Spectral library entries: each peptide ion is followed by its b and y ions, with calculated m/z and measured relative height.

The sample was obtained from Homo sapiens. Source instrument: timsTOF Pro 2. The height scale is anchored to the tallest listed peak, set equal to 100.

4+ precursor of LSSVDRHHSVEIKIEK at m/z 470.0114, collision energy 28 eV
#1 276.155;57 "y2"
#2 389.239;100 "y3"
#3 510.254;47 "b9 2+"
#4 517.334;46 "y4"
#5 559.789;74 "b10 2+"
#6 624.310;51 "b11 2+"
#7 630.419;44 "y5"
#8 658.352;16 "b6"
#9 745.907;84 "y12 2+"
#10 759.461;60 "y6"
#11 795.442;35 "y13 2+"
#12 858.529;44 "y7"
#13 945.562;32 "y8"
#14 1019.502;47 "b9"

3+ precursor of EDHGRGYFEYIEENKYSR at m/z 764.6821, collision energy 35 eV
#1 382.136;67 "b3"
#2 398.701;52 "y6 2+"
#3 425.214;19 "y3"
#4 463.222;65 "y7 2+"
#5 481.709;19 "b8 2+"
#6 519.764;52 "y8 2+"
#7 546.231;42 "b9 2+"
#8 553.309;27 "y4"
#9 595.258;17 "b5"
#10 601.296;100 "y9 2+"
#11 627.762;30 "b10 2+"
#12 667.352;12 "y5"
#13 684.304;48 "b11 2+"
#14 739.352;33 "y11 2+"
#15 748.826;8 "b12 2+"
#16 796.395;25 "y6"
#17 849.394;19 "y13 2+"
#18 925.437;52 "y7"
#19 927.444;30 "y14 2+"
#20 934.416;9 "b15 2+"
#21 955.955;35 "y15 2+"
#22 1038.521;29 "y8"
#23 1091.454;71 "b9"
#24 1201.585;16 "y9"
#25 1254.517;29 "b10"
#26 1367.601;12 "b11"
#27 1477.696;8 "y11"

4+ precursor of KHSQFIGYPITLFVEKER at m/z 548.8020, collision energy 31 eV
#1 304.162;100 "y2"
#2 330.687;76 "y5 2+"
#3 353.193;26 "b3"
#4 404.222;64 "y6 2+"
#5 432.257;62 "y3"
#6 481.248;48 "b8 2+"
#7 481.252;38 "b4"
#8 511.287;58 "y8 2+"
#9 561.299;32 "y4"
#10 567.830;89 "y9 2+"
#11 616.356;39 "y10 2+"
#12 660.367;39 "y5"
#13 741.404;30 "b6"
#14 798.426;30 "b7"
#15 807.436;31 "y6"
#16 920.504;69 "y15 2+"
#17 920.520;14 "y7"
#18 1021.568;48 "y8"
#19 1134.652;50 "y9"

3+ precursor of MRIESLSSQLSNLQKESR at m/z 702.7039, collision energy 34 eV
#1 262.151;23 "y2"
#2 288.149;10 "b2"
#3 324.177;16 "y5 2+"
#4 365.699;25 "b6 2+"
#5 380.719;37 "y6 2+"
#6 391.194;89 "y3"
#7 401.233;15 "b3"
#8 409.215;17 "b7 2+"
#9 437.741;44 "y7 2+"
#10 452.731;28 "b8 2+"
#11 481.257;52 "y8 2+"
#12 516.761;20 "b9 2+"
#13 519.289;40 "y4"
#14 530.276;21 "b4"
#15 537.799;28 "y9 2+"
#16 573.303;32 "b10 2+"
#17 601.828;11 "y10 2+"
#18 616.819;20 "b11 2+"
#19 617.308;41 "b5"
#20 645.344;19 "y11 2+"
#21 647.347;61 "y5"
#22 673.840;27 "b12 2+"
#23 688.860;29 "y12 2+"
#24 730.382;58 "b13 2+"
#25 730.392;63 "b6"
#26 745.402;15 "y13 2+"
#27 760.431;37 "y6"
#28 788.918;11 "y14 2+"
#29 794.412;5 "b14 2+"
#30 817.424;29 "b7"
#31 853.439;15 "y15 2+"
#32 858.459;20 "b15 2+"
#33 874.474;66 "y7"
#34 904.456;45 "b8"
#35 909.981;16 "y16 2+"
#36 922.980;35 "b16 2+"
#37 961.506;100 "y8"
#38 966.496;19 "b17 2+"
#39 1032.514;12 "b9"
#40 1074.590;54 "y9"
#41 1145.598;4 "b10"
#42 1202.649;6 "y10"
#43 1232.630;9 "b11"
#44 1289.681;12 "y11"
#45 1346.673;4 "b12"
#46 1376.713;10 "y12"
#47 1459.757;9 "b13"
#48 1587.816;11 "b14"

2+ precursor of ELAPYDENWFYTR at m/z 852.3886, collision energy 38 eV
#1 243.134;88 "b2"
#2 314.171;45 "b3"
#3 411.224;64 "b4"
#4 439.230;71 "y3"
#5 586.298;68 "y4"
#6 772.378;62 "y5"
#7 818.357;15 "b7"
#8 886.421;27 "y6"
#9 1015.463;27 "y7"
#10 1130.490;34 "y8"
#11 1265.547;28 "b10"
#12 1293.553;64 "y9"
#13 1390.606;100 "y10"
#14 1461.643;54 "y11"
#15 1574.727;13 "y12"

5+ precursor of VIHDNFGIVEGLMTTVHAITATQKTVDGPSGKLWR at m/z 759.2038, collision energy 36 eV
#1 350.219;46 "b3"
#2 361.198;20 "y2"
#3 392.193;32 "b7 2+"
#4 422.245;35 "y7 2+"
#5 448.735;73 "b8 2+"
#6 450.756;42 "y8 2+"
#7 465.246;41 "b4"
#8 474.282;71 "y3"
#9 508.270;48 "y9 2+"
#10 562.790;37 "b10 2+"
#11 579.289;51 "b5"
#12 591.301;60 "b11 2+"
#13 602.377;19 "y4"
#14 608.328;36 "y11 2+"
#15 647.843;17 "b12 2+"
#16 659.399;18 "y5"
#17 672.375;11 "y12 2+"
#18 726.357;47 "b6"
#19 736.404;31 "y13 2+"
#20 746.431;10 "y6"
#21 783.378;100 "b7"
#22 843.484;19 "y7"
#23 872.971;43 "y16 2+"
#24 896.462;8 "b8"
#25 900.505;30 "y8"
#26 929.513;22 "y17 2+"
#27 965.031;10 "y18 2+"
#28 995.531;21 "b9"
#29 1015.532;8 "y9"
#30 1033.561;61 "y19 2+"
#31 1083.095;11 "y20 2+"
#32 1114.600;41 "y10"
#33 1124.573;60 "b10"
#34 1133.619;20 "y21 2+"
#35 1161.102;11 "b22 2+"
#36 1181.595;35 "b11"
#37 1184.143;24 "y22 2+"
#38 1215.648;10 "y11"
#39 1249.663;10 "y23 2+"
#40 1294.679;8 "b12"
#41 1343.743;38 "y12"
#42 1572.849;8 "y14"

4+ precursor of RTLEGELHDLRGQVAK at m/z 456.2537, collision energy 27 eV
#1 258.156;35 "b2"
#2 317.218;39 "y3"
#3 371.240;90 "b3"
#4 386.245;38 "y7 2+"
#5 443.759;100 "y8 2+"
#6 445.277;7 "y4"
#7 468.749;8 "b8 2+"
#8 500.283;18 "b4"
#9 502.298;8 "y5"
#10 512.288;89 "y9 2+"
#11 526.262;45 "b9 2+"
#12 557.304;92 "b5"
#13 568.830;31 "y10 2+"
#14 633.352;30 "y11 2+"
#15 660.855;17 "b11 2+"
#16 686.347;75 "b6"
#17 689.365;33 "b12 2+"
#18 753.395;53 "b13 2+"
#19 771.484;8 "y7"
#20 799.431;8 "b7"
#21 802.929;28 "b14 2+"
#22 886.510;8 "y8"
#23 1023.569;16 "y9"
#24 1164.601;25 "b10"
#25 1320.702;7 "b11"
#26 1322.718;14 "y12"

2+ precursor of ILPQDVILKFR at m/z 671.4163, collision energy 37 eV
#1 227.175;41 "b2"
#2 322.187;25 "y2"
#3 450.282;100 "y3"
#4 563.366;57 "y4"
#5 567.314;67 "b5"
#6 666.382;38 "b6"
#7 676.450;98 "y5"
#8 775.519;46 "y6"
#9 890.546;80 "y7"
#10 892.550;16 "b8"
#11 1018.604;49 "y8"
#12 1020.645;80 "b9"
#13 1115.657;77 "y9"

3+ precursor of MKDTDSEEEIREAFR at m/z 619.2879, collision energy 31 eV
#1 260.143;7 "b2"
#2 322.187;16 "y2"
#3 375.170;27 "b3"
#4 393.224;18 "y3"
#5 396.230;70 "y6 2+"
#6 460.751;36 "y7 2+"
#7 476.217;30 "b4"
#8 522.267;16 "y4"
#9 525.272;76 "y8 2+"
#10 591.244;30 "b5"
#11 633.310;61 "y10 2+"
#12 678.276;14 "b6"
#13 678.368;32 "y5"
#14 690.823;59 "y11 2+"
#15 741.347;38 "y12 2+"
#16 767.838;22 "b13 2+"
#17 798.860;100 "y13 2+"
#18 862.908;45 "y14 2+"
#19 920.495;14 "y7"
#20 1065.404;14 "b9"

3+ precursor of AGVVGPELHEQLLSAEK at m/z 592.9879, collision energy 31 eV
#1 384.224;83 "b5"
#2 434.225;58 "y4"
#3 527.780;90 "y9 2+"
#4 547.309;40 "y5"
#5 584.322;92 "y10 2+"
#6 660.393;52 "y6"
#7 697.370;38 "y12 2+"
#8 725.880;100 "y13 2+"
#9 751.404;19 "b15 2+"
#10 775.415;83 "y14 2+"
#11 788.451;40 "y7"
#12 853.460;38 "y16 2+"
#13 917.494;21 "y8"
#14 1054.553;42 "y9"
#15 1167.637;19 "y10"
#16 1450.754;83 "y13"

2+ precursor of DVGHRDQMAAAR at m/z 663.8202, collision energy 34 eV
#1 317.193;25 "y3"
#2 647.329;21 "y6"
#3 680.311;87 "b6"
#4 762.356;38 "y7"
#5 1152.521;100 "b11"

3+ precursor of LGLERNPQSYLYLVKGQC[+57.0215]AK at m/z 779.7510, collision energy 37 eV
#1 284.197;31 "b3"
#2 378.181;6 "y3"
#3 395.716;37 "y7 2+"
#4 413.239;14 "b4"
#5 452.258;31 "y8 2+"
#6 454.751;6 "b8 2+"
#7 498.267;43 "b9 2+"
#8 506.239;6 "y4"
#9 533.789;42 "y9 2+"
#10 563.261;67 "y5"
#11 569.341;35 "b5"
#12 579.799;60 "b10 2+"
#13 590.331;6 "y10 2+"
#14 636.341;23 "b11 2+"
#15 671.863;17 "y11 2+"
#16 683.383;12 "b6"
#17 691.356;26 "y6"
#18 715.379;46 "y12 2+"
#19 717.872;27 "b12 2+"
#20 774.414;31 "b13 2+"
#21 779.408;20 "y13 2+"
#22 780.436;51 "b7"
#23 790.424;100 "y7"
#24 823.949;24 "b14 2+"
#25 903.508;30 "y8"
#26 908.495;12 "b8"
#27 980.536;6 "b17 2+"
#28 995.527;7 "b9"
#29 1060.552;55 "b18 2+"
#30 1066.571;41 "y9"
#31 1096.070;15 "b19 2+"
#32 1158.590;6 "b10"
#33 1179.655;16 "y10"
#34 1271.674;6 "b11"
#35 1342.719;12 "y11"
#36 1434.738;21 "b12"
#37 1547.822;24 "b13"

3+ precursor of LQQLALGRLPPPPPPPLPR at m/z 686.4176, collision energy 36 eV
#1 242.150;100 "b2"
#2 272.172;10 "y2"
#3 290.184;25 "y5 2+"
#4 338.711;51 "y6 2+"
#5 370.208;45 "b3"
#6 387.237;64 "y7 2+"
#7 435.763;52 "y8 2+"
#8 440.772;64 "b8 2+"
#9 483.293;50 "b4"
#10 484.290;50 "y9 2+"
#11 497.314;35 "b9 2+"
#12 532.816;68 "y10 2+"
#13 545.840;11 "b10 2+"
#14 554.330;23 "b5"
#15 579.361;65 "y5"
#16 594.367;51 "b11 2+"
#17 642.893;55 "b12 2+"
#18 667.414;69 "b6"
#19 676.414;64 "y6"
#20 695.919;39 "y13 2+"
#21 752.462;74 "y14 2+"
#22 773.467;53 "y7"
#23 787.980;41 "y15 2+"
#24 788.472;11 "b15 2+"
#25 844.522;11 "y16 2+"
#26 870.520;53 "y8"
#27 880.536;36 "b8"
#28 908.551;40 "y17 2+"
#29 967.572;12 "y9"
#30 972.581;23 "y18 2+"
#31 993.620;11 "b9"
#32 1064.625;43 "y10"
#33 1090.673;52 "b10"
#34 1177.709;34 "y11"
#35 1187.726;11 "b11"

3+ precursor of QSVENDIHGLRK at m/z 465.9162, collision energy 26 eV
#1 305.693;54 "y5 2+"
#2 315.166;7 "b3"
#3 362.235;15 "y6 2+"
#4 416.298;41 "y3"
#5 419.748;46 "y7 2+"
#6 444.209;10 "b4"
#7 473.319;78 "y4"
#8 476.770;54 "y8 2+"
#9 541.291;28 "y9 2+"
#10 590.825;34 "y10 2+"
#11 610.378;100 "y5"
#12 723.462;34 "y6"
#13 838.489;33 "y7"
#14 952.532;17 "y8"